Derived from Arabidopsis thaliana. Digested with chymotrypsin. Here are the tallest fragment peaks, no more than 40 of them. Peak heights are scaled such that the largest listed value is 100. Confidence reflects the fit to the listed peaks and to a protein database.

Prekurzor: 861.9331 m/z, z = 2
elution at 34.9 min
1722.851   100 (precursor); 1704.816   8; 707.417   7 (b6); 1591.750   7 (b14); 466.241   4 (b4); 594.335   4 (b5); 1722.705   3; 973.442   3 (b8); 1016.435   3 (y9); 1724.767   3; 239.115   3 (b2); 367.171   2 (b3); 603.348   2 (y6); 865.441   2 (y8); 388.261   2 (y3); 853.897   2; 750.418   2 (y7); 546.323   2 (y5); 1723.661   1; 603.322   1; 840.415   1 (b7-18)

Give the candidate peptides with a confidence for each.
1. THQVKIC[Trioxidation]DFGSAKQL 90%

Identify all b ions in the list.
b2, b3, b4, b5, b6, b8 and b14.